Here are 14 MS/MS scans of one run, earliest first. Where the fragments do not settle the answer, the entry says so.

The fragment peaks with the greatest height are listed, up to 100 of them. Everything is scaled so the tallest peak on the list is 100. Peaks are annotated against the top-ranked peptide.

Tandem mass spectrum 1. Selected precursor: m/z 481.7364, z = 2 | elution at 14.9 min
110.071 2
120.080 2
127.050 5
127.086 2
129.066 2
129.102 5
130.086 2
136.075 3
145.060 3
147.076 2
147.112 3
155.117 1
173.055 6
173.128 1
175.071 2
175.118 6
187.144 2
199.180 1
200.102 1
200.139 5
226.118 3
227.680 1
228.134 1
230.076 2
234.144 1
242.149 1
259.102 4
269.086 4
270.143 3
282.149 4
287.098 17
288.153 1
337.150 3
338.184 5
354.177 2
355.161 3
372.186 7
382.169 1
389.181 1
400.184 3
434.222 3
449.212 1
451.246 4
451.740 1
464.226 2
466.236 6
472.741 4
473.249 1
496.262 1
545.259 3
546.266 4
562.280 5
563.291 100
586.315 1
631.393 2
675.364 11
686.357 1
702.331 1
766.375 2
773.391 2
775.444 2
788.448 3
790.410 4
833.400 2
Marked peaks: y4 563.291 | b3 287.098 | a4 372.186 | b2 173.055 | y3 466.236 | y1 175.118 | y2 338.184 | internal-NL-CO 200.139 | y6 790.410 | y4-NH3 546.266 | b3-H2O 269.086 | y4 2+ 282.149 | a3 259.102 | b4 400.184 | internal-PQ 226.118 | a2 145.060 | immonium Y 136.075 | internal-DN 230.076 | y6-NH3 773.391 | internal-NL 228.134 | y3-NH3 449.212 | b4-H2O 382.169 | internal-PQY 389.181
Proposed sequence: GDNLPQYR
Match confidence: 99%
Error: -3.6 ppm; Backbone bonds with an ion: 6 of 7

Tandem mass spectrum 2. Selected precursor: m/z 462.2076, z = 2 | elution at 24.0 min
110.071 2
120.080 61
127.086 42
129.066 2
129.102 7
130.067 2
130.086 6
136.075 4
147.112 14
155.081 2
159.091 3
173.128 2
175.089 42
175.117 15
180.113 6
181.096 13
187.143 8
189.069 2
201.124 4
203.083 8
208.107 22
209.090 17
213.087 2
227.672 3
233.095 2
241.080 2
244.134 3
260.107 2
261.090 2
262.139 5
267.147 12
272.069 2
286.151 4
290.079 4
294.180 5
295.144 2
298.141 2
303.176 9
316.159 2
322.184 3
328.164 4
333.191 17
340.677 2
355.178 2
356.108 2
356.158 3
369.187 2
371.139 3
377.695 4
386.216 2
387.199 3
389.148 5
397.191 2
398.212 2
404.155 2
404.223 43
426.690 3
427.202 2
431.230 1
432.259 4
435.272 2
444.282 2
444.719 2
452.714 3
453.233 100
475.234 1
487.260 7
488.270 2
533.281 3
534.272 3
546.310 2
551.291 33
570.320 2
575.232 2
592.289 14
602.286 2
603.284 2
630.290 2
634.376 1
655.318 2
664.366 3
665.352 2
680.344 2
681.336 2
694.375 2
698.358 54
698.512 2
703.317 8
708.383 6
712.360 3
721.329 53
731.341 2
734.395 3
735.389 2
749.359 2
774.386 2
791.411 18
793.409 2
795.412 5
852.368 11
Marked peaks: y5 721.329 | a2 175.089 | y2 333.191 | y4 592.289 | y1 147.112 | y6 852.368 | b2 203.083 | y5-H2O 703.317 | y1-H2O 129.102 | y1-NH3 130.086 | internal-EC(+57.02)V 389.148 | y3 432.259 | immonium W 159.091 | internal-EC(+57.02)V-H2O 371.139 | y6 2+ 426.690
Proposed sequence: AMEC(+57.02)VWK
Match confidence: 99%
Error: -3.7 ppm; Backbone bonds with an ion: 6 of 6
Probably co-isolated: QPFFTQR (2+, m/z 462.24): y1 175.117 | y2 303.176 | y3 404.223 | y4 551.291 | y5 698.358 | b6 749.359 | y6 795.412

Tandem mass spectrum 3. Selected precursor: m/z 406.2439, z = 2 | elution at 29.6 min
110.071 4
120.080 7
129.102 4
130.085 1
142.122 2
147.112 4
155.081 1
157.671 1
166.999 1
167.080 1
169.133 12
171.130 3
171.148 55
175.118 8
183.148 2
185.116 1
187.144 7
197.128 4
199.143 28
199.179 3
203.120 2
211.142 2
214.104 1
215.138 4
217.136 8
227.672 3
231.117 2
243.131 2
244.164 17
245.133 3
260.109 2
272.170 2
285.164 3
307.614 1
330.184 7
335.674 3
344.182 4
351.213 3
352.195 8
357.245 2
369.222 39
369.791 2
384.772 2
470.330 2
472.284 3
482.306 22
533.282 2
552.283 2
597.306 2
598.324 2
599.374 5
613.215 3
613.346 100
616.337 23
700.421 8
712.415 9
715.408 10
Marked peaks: y5 613.346 | a2 171.148 | y3 369.222 | b2 199.143 | y4 482.306 | y6 712.415 | internal-ML-CO 217.136 | y3-NH3 352.195 | y1 175.118 | b3 330.184 | internal-ML 245.133 | y3-H2O 351.213 | internal-VM 231.117 | internal-LP-CO 183.148 | y2 272.170 | internal-LP 211.142 | internal-VM-CO 203.120
Proposed sequence: VVMLPPR
Match confidence: 99%
Error: -6.6 ppm; Backbone bonds with an ion: 6 of 6

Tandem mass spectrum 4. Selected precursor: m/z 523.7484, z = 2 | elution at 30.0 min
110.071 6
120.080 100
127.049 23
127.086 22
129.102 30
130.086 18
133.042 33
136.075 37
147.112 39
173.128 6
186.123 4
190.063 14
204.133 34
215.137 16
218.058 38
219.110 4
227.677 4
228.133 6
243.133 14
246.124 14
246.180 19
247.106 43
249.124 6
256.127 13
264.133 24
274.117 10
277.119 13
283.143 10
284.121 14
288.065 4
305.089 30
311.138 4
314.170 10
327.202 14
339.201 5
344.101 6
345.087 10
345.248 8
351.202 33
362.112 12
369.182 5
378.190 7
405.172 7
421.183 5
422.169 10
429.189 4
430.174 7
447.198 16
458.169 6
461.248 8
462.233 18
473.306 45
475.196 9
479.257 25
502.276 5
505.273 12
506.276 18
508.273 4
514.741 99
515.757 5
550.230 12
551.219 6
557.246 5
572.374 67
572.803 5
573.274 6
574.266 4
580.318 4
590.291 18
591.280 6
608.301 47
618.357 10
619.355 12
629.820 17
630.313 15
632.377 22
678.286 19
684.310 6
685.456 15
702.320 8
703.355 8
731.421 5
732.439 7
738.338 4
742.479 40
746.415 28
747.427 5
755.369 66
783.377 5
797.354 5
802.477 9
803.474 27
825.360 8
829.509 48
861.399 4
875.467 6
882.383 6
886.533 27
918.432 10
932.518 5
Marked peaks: immonium F 120.080 | precursor-H2O 2+ 514.741 | y6 755.369 | y5 608.301 | y1 147.112 | immonium Y 136.075 | y2 204.133 | y3 351.202 | y1-H2O 129.102 | y4 479.257 | a2 264.133 | b5-H2O 678.286 | y4-NH3 462.233 | y1-NH3 130.086 | y5-H2O 590.291 | b4-H2O 550.230 | b2-H2O 274.117 | b3-NH3 422.169 | y7 918.432 | y4-H2O 461.248 | b6-H2O 825.360 | y6 2+ 378.190 | internal-FEQ 405.172 | y5-NH3 591.280 | b3-H2O 421.183 | y6-H2O 2+ 369.182 | y6-NH3 738.338 | y2-H2O 186.123
Proposed sequence: QYFEQFGK
Match confidence: 99%
Error: -4.4 ppm; Backbone bonds with an ion: 7 of 7
Probably co-isolated: LEALITQTR (2+, m/z 522.80): b2 243.133 | b3 314.170 | y4 505.273 | y5 618.357 | y7 802.477

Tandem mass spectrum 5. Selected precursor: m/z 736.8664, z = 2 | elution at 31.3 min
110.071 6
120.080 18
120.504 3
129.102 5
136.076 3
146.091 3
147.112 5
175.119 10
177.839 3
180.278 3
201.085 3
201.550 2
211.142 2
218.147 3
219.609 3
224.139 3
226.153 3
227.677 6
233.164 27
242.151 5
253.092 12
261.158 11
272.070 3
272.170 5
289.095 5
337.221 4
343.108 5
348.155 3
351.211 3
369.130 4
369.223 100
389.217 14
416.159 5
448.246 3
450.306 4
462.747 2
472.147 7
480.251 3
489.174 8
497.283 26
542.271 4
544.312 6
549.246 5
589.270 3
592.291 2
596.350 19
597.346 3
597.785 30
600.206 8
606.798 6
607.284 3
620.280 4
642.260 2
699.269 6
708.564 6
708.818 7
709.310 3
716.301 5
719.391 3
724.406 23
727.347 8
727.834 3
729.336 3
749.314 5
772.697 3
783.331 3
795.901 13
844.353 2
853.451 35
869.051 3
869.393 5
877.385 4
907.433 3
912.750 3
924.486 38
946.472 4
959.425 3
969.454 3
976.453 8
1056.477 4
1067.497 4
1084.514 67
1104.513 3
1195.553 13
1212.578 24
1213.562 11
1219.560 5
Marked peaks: y3 369.223 | y9 1084.514 | y8 924.486 | y7 853.451 | y10-H2O 2+ 597.785 | a2 233.164 | y4 497.283 | y10 1212.578 | y6 724.406 | y5 596.350 | immonium F 120.080 | b3 389.217 | y10-NH3 1195.553 | b2 261.158 | y1 175.119 | b8 976.453 | internal-QC(+57.02)AE 489.174 | y10 2+ 606.798 | internal-QC(+57.02) 289.095 | y2 272.170 | internal-LQ 242.151 | b4 549.246 | y9-NH3 1067.497 | b5 620.280 | b7 877.385 | b8-NH3 959.425 | internal-AE 201.085 | b9 1104.513 | y4-NH3 480.251 | y3-H2O 351.211 | a5 592.291 | y8 2+ 462.747
Proposed sequence: FLQC(+57.02)AEQVQPPR
Match confidence: 99%
Error: -4.0 ppm; Backbone bonds with an ion: 10 of 11

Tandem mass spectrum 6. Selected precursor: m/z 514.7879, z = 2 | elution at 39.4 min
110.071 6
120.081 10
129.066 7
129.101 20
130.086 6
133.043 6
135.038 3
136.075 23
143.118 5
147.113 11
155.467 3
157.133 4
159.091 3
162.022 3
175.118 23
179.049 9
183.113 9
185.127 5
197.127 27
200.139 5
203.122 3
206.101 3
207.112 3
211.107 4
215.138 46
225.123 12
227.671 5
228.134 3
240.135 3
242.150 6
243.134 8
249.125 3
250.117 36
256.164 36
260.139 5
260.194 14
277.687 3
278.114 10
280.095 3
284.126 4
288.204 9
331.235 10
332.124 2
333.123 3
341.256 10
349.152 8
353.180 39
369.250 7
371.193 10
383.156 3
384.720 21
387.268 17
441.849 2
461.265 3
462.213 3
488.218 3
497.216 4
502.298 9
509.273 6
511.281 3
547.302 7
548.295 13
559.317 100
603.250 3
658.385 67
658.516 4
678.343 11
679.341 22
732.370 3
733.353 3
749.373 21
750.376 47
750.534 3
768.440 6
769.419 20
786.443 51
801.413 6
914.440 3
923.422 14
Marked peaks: y5 559.317 | y6 658.385 | y7 786.443 | a2 215.138 | b3-H2O 353.180 | y1 175.118 | y7-H2O 2+ 384.720 | y7-NH3 769.419 | y3 387.268 | b2-H2O 225.123 | b3 371.193 | y2 288.204 | y4 502.298 | b2 243.134 | y7-H2O 768.440 | b5-H2O 509.273 | internal-IQ 242.150 | internal-QV-CO 200.139 | internal-QV 228.134
Proposed sequence: EIQVGDVIR
Match confidence: 99%
Error: -4.8 ppm; Backbone bonds with an ion: 7 of 8

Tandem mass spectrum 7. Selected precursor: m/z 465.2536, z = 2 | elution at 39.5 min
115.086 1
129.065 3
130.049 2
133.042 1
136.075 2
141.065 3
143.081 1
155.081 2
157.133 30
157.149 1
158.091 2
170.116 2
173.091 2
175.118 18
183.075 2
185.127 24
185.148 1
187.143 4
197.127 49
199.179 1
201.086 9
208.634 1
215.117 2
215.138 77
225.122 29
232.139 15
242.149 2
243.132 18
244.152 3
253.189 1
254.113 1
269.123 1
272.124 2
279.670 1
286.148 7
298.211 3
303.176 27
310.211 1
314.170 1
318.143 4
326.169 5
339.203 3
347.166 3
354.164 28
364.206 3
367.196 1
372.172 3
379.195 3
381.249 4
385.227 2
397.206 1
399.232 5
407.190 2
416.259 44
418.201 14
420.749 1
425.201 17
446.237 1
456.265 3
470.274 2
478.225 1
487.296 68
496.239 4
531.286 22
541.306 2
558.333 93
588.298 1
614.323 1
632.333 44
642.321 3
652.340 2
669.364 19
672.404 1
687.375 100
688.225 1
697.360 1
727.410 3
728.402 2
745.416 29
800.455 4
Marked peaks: y6 687.375 | y5 558.333 | a2 215.138 | y4 487.296 | b2-H2O 225.122 | b3-H2O 354.164 | y6-H2O 669.364 | y1 175.118 | b2 243.132 | b4-H2O 425.201 | internal-EA 201.086 | y7 800.455 | b3 372.172 | y4 2+ 244.152 | y4-NH3 470.274 | internal-EA-H2O 183.075 | y5-NH3 541.306 | internal-LQ 242.149 | internal-EA-CO 173.091 | y1-NH3 158.091 | internal-IEA 314.170 | y5 2+ 279.670
Proposed sequence: EIEALQAR
Match confidence: 65%
Runners-up: EIEALAQR (30%)
The peaks leave doubt about the order of one residue pair.
Probably co-isolated: ALLTLADGR (2+, m/z 465.27): b2 185.127 | y2 232.139 | b3 298.211 | y3 347.166 | y4 418.201 | y5 531.286 | y6 632.333 | y7 745.416

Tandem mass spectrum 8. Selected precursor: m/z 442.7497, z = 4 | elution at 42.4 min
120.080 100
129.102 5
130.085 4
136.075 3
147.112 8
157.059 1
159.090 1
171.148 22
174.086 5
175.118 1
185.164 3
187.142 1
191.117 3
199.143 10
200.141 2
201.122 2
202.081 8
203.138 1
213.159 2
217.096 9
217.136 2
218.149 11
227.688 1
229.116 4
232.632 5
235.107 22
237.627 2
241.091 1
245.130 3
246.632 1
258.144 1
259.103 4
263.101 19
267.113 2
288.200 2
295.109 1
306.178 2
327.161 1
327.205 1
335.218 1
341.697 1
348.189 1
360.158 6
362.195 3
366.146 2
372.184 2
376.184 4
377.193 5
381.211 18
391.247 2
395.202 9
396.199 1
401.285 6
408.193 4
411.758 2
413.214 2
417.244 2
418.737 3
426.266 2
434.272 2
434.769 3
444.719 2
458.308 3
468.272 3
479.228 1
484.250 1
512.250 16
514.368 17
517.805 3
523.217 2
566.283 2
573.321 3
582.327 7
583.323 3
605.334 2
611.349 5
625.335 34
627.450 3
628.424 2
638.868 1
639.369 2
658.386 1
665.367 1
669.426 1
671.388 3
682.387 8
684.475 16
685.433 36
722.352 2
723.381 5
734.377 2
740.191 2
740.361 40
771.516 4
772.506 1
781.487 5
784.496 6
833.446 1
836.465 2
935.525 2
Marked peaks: b4 395.202 | y1 147.112 | y10 2+ 582.327 | y6 723.381 | y1-H2O 129.102 | b4-H2O 377.193 | y1-NH3 130.085 | y7 2+ 418.737 | y9 2+ 517.805 | y10-H2O 2+ 573.321 | y6 2+ 362.195 | y8 2+ 468.272 | b6 605.334 | y7 836.465 | b7 734.377 | y11 2+ M+1 639.369 | b5-H2O 2+ 237.627 | y8 935.525 | y11 2+ 638.868 | b5 2+ 246.632 | b8 833.446 | y2-H2O 258.144
Proposed sequence: HGLSPLEVVLHRPGEK
Match confidence: 90%
Error: -5.3 ppm; Backbone bonds with an ion: 8 of 15
Probably co-isolated: NSGIIILR (2+, m/z 443.28): y1 175.118 | b2 202.081 | b3 259.103 | y2 288.200 | b4 372.184 | y3 401.285 | y4 514.368 | y5 627.450 | y6 684.475

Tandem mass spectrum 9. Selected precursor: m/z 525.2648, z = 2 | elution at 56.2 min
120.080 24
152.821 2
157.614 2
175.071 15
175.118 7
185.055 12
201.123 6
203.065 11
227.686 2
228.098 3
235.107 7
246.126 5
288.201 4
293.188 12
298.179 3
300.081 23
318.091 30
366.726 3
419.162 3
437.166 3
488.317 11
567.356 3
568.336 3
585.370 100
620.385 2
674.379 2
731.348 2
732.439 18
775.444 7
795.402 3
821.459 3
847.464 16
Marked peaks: y5 585.370 | b3 318.091 | immonium F 120.080 | b3-H2O 300.081 | y6 732.439 | y7 847.464 | a2 175.071 | b2-H2O 185.055 | y5 2+ 293.188 | y4 488.317 | b2 203.065 | y1 175.118 | internal-SI 201.123 | y2 288.201 | y5-H2O 567.356 | y6 2+ 366.726
Proposed sequence: DSDFPSILR
Match confidence: 99%
Error: -3.7 ppm; Backbone bonds with an ion: 6 of 8

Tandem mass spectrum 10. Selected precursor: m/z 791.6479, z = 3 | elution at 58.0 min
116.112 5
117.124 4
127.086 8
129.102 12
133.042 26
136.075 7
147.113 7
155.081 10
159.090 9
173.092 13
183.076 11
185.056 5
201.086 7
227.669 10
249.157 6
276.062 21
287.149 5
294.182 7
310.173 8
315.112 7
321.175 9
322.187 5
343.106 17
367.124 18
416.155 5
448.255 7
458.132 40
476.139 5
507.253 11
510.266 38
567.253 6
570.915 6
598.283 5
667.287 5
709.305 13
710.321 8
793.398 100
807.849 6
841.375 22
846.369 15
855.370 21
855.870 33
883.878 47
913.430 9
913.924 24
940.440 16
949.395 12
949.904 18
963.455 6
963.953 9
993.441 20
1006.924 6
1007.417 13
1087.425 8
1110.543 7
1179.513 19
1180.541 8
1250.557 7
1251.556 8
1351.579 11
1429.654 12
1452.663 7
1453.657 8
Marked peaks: y15 2+ 883.878 | b4-H2O 458.132 | y14 2+ M+1 855.870 | immonium C(cam) 133.042 | y14 2+ 855.370 | y8 993.441 | y9 1179.513 | y16 2+ M+1 949.904 | b3-H2O 343.106 | y7 846.369 | a2 173.092 | y6 709.305 | y16 2+ 949.395 | y1-H2O 129.102 | y11 1351.579 | y4 507.253 | b2-H2O 183.076 | y3 321.175 | immonium W 159.090 | y10 M+1 1251.556 | y12 M+1 1453.657 | internal-GPC(+57.02) 315.112 | y1 147.113 | y12 1452.663 | y10 1250.557 | b2 201.086 | y17 2+ 1006.924 | b4 476.139 | internal-GPC(+57.02)T 416.155 | y11-H2O 2+ 667.287
Proposed sequence: EAC(+57.02)DMGPC(+57.02)TTAWFHSDWSSK
Match confidence: 99%
Error: -3.3 ppm; Backbone bonds with an ion: 15 of 19

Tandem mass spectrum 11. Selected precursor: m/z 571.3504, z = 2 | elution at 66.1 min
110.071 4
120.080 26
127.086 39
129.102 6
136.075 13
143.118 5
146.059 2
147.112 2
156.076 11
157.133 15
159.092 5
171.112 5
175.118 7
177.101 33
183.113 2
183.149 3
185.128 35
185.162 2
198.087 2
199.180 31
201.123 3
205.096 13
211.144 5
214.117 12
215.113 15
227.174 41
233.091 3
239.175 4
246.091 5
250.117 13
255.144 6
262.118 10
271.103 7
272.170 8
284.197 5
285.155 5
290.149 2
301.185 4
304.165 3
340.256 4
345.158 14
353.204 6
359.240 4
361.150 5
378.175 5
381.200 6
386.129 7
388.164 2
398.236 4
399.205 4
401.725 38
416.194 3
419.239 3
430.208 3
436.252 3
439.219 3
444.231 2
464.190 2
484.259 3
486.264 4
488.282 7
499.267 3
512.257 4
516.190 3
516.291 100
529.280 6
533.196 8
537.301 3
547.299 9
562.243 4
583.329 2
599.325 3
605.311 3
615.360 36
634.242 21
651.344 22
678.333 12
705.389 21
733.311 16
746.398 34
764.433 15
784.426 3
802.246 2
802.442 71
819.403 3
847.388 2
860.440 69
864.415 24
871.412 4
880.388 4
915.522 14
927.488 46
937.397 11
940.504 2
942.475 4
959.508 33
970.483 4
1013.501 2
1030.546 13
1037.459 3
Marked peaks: y8 802.442 | b2 227.174 | y8 2+ 401.725 | a2 199.180 | y7 705.389 | y9 915.522 | immonium Y 136.075 | y1-H2O 129.102 | b3 340.256 | internal-PPALG 436.252 | y5 537.301 | y1 147.112
Proposed sequence: LIIPPALGYGK
Match confidence: 99%
Error: -3.9 ppm; Backbone bonds with an ion: 5 of 10

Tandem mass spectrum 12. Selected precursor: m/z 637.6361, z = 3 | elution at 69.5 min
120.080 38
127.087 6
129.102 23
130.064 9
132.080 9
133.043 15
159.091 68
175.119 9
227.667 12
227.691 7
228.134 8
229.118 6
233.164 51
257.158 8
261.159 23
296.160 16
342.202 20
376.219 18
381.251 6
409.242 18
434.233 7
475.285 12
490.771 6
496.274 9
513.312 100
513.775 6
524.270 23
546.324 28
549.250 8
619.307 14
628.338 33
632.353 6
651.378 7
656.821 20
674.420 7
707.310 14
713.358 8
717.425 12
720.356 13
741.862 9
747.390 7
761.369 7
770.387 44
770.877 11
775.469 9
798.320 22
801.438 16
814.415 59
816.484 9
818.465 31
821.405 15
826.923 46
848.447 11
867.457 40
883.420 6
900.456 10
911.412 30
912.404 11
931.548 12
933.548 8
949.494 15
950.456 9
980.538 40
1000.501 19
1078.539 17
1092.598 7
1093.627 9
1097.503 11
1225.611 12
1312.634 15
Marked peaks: y4 513.312 | immonium W 159.091 | y6 814.415 | y5 628.338 | b9 911.412 | b8 798.320 | y7 1000.501 | immonium C(cam) 133.043 | b10 1097.503 | y1 175.119 | y11-H2O 2+ 713.358 | b10 2+ 549.250 | y4 2+ 257.158
Proposed sequence: GHEGSVAC(+57.02)LWWDPIQR
Match confidence: 90%
Error: -1.5 ppm; Backbone bonds with an ion: 6 of 15

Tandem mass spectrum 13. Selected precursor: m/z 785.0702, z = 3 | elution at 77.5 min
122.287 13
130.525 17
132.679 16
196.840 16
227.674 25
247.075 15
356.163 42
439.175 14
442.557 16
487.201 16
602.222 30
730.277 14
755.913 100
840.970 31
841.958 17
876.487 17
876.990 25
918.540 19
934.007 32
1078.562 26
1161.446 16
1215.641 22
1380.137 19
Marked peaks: y13 2+ 755.913 | b3 356.163 | y17 2+ 934.007 | y15 2+ 840.970 | b5 602.222 | y9 1078.562 | y16 2+ M+1 876.990 | y10 1215.641 | y8 918.540 | y16 2+ 876.487 | b4 487.201 | internal-MD 247.075 | b7 730.277
Proposed sequence: (-17.03)-QMLMDAGLPVVHC(+57.02)PSHIIPVR
Match confidence: 90%
Error: -0.7 ppm; Backbone bonds with an ion: 9 of 20

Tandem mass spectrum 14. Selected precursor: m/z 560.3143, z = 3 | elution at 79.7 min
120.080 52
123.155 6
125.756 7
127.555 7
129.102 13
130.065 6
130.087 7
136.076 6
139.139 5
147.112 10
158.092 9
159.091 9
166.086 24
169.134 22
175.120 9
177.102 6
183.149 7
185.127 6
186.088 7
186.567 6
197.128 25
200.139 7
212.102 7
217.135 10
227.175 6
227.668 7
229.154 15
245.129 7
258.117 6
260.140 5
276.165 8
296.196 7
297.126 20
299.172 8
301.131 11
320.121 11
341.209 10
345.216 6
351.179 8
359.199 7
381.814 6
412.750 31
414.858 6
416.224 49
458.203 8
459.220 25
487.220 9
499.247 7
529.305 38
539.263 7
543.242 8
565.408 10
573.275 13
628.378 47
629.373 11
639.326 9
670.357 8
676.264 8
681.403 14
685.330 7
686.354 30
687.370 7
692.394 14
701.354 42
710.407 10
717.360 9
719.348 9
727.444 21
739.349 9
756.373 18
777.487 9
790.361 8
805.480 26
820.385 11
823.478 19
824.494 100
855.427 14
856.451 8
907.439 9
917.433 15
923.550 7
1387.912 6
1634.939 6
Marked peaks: y8 824.494 | y4 416.224 | y6 628.378 | y5 529.305 | y8 2+ 412.750 | y7 727.444 | b7 756.373 | b8 855.427 | y7-NH3 710.407 | y1 175.120 | a2 158.092 | b7-NH3 739.349 | immonium W 159.091 | b3 299.172 | internal-EAWA 458.203 | y3 359.199 | b5 499.247 | b2 186.088 | internal-VPV 296.196 | b6 685.330 | y9 923.550 | y2-NH3 245.129
Proposed sequence: NALEAWAVPVVLGPSR
Match confidence: 99%
Error: +0.5 ppm; Backbone bonds with an ion: 12 of 15

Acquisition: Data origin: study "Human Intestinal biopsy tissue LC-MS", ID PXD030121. Sample: Homo sapiens. The sample: material: colon biopsy tissue; clinical group: severe ulcerative colitis; treatment: none (no infliximab history). Cleavage enzyme: trypsin. Setup: Orbitrap Exploris 480, HCD.